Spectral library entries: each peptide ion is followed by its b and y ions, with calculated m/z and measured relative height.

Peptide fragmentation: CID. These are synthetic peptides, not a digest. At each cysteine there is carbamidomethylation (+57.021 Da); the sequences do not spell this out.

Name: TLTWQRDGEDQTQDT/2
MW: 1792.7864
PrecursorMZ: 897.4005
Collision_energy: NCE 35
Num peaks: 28
316.187 2 b3
363.151 3 y3
464.199 9 y4
502.266 3 b4
592.257 7 y5
630.325 5 b5
646.771 2 y11++
665.805 4 b11++
707.284 21 y6
716.329 10 b12++
739.811 16 y12++
780.358 30 b13++
786.426 19 b6
790.335 40 y13++
836.327 4 y7
837.871 100 b14++
901.453 2 b7
958.474 3 b8
1008.375 10 y9
1087.517 31 b9
1164.476 14 y10
1202.544 18 b10
1292.535 9 y11
1330.602 25 b11
1431.650 13 b12
1478.614 2 y12
1559.708 2 b13
1579.662 2 y13

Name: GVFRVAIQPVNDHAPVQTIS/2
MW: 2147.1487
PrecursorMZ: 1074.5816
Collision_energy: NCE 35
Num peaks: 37
448.240 2 y4
460.267 6 b4
559.335 4 b5
630.372 9 b6
644.361 19 y6
648.857 1 b12++
703.357 5 y13++
715.398 20 y7
717.386 10 b13++
743.456 33 b7
752.905 14 b14++
759.899 2 y14++
801.431 6 b15++
844.952 5 y16++
850.965 30 b16++
852.457 22 y8
871.515 98 b8
914.995 45 b17++
923.003 3 y17++
965.518 38 b18++
967.484 7 y9
968.568 5 b9
996.537 6 y18++
1022.060 95 b19++
1067.636 2 b10
1081.527 4 y10
1180.596 2 y11
1181.679 12 b11
1277.648 56 y12
1296.706 42 b12
1405.707 4 y13
1433.765 33 b13
1504.802 100 b14
1518.791 4 y14
1589.828 3 y15
1688.897 1 y16
1700.923 3 b16

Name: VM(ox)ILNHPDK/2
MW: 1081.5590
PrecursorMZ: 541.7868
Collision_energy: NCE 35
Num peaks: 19
247.111 28 b2
248.629 2 y4++
262.140 3 y2
359.193 35 y3
360.195 22 b3
411.221 2 b7++
418.735 10 y7++
468.734 6 b8++
473.279 6 b4
492.253 33 y8++
496.251 17 y4
587.322 4 b5
610.294 26 y5
723.378 46 y6
724.381 41 b6
821.434 3 b7
836.462 100 y7
936.461 10 b8
983.498 3 y8

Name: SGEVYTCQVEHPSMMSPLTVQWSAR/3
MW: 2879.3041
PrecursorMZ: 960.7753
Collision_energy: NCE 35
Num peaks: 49
333.188 5 y3
373.172 9 b4
519.267 16 y4
529.293 20 y9++
536.235 9 b5
572.809 8 y10++
637.283 7 b6
638.329 4 y11++
645.775 1 b11++
647.326 23 y5
694.301 2 b12++
703.850 3 y12++
737.817 3 b13++
746.394 19 y6
747.366 14 y13++
795.892 18 y14++
797.313 5 b7
803.337 15 b14++
847.442 33 y7
864.421 37 y15++
868.857 11 b15++
912.373 65 b16++
925.372 15 b8
928.943 37 y16++
978.477 17 y17++
1017.442 21 b18++
1024.440 6 b9
1042.506 13 y18++
1057.579 53 y9
1067.966 7 b19++
1117.500 11 b20++
1122.522 30 y19++
1144.611 24 y10
1153.483 8 b10
1173.045 90 y20++
1181.529 16 b21++
1254.577 100 y21++
1275.651 14 y11
1290.542 9 b11
1304.111 16 y22++
1353.604 2 b24++
1406.692 4 y12
1474.627 4 b13
1493.724 2 y13
1590.777 1 y14
1605.667 2 b14
1727.836 1 y15
1736.708 2 b15
1823.740 5 b16

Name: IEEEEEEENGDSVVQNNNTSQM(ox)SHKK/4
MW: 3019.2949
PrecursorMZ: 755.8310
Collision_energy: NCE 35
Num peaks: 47
243.134 9 b2
258.802 4 y6+++
287.813 2 y7+++
359.510 2 y9+++
372.177 9 b3
387.700 6 y6++
412.267 2 y3
431.216 2 y7++
478.225 4 y12+++
481.740 4 y8++
499.299 4 y4
501.219 11 b4
511.248 20 y13+++
538.761 4 y9++
544.270 1 y14+++
573.281 12 y15+++
595.783 5 y10++
630.262 23 b5
646.334 6 y5
668.645 21 y18+++
711.659 26 y19+++
716.833 60 y12++
759.304 5 b6
766.368 100 y13++
797.687 9 y21+++
815.902 36 y14++
840.702 6 y22+++
859.418 62 y15++
861.425 5 y7
883.716 10 y23+++
888.347 21 b7
916.931 27 y16++
926.730 88 y24+++
945.442 30 y17++
958.737 2 b25+++
962.472 2 y8
969.744 14 y25+++
1002.464 32 y18++
1017.389 14 b8
1066.985 5 y19++
1131.432 5 b9
1188.454 2 b10
1303.481 5 b11
1304.601 5 y11
1373.554 11 b24++
1390.513 5 b12
1489.581 2 b13

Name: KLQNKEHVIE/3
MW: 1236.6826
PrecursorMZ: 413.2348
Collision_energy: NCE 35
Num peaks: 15
148.060 34 y1
185.626 2 b3++
242.186 1 b2
261.145 17 y2
360.213 2 y3
370.245 4 b3
371.216 2 b6++
377.708 1 y6++
439.746 10 b7++
489.280 48 b8++
497.272 3 y4
498.759 3 y8++
545.822 100 b9++
555.301 10 y9++
626.314 1 y5

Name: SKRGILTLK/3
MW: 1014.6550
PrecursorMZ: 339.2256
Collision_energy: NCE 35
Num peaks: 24
130.602 50 y2++
147.113 58 y1
181.126 4 y3++
186.621 4 b3++
215.132 23 b4++
216.134 5 b2
237.668 18 y4++
260.197 18 y2
271.674 36 b5++
294.210 6 y5++
328.216 74 b6++
361.245 73 y3
372.235 10 b3
378.740 63 b7++
400.771 83 y7++
429.257 10 b4
435.282 100 b8++
464.819 31 y8++
474.329 55 y4
542.341 27 b5
587.413 3 y5
644.434 6 y6
655.425 36 b6
756.473 4 b7

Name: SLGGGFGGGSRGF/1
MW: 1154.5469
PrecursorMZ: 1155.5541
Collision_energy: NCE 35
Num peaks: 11
379.209 4 y3
523.262 5 y5
637.305 20 y7
690.321 2 b9
784.374 9 y8
841.395 15 y9
898.417 24 y10
933.454 100 b11
955.438 55 y11
990.475 47 b12
1068.522 15 y12

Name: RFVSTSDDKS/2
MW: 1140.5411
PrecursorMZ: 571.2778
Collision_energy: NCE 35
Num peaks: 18
234.145 10 y2
296.166 1 b5++
304.177 3 b2
349.172 24 y3
403.245 32 b3
464.199 4 y4
490.277 36 b4
493.227 27 y9++
518.757 2 b9++
551.231 8 y5
591.325 18 b5
652.278 5 y6
678.357 20 b6
793.384 100 b7
838.379 4 y8
908.411 72 b8
985.447 3 y9
1036.506 2 b9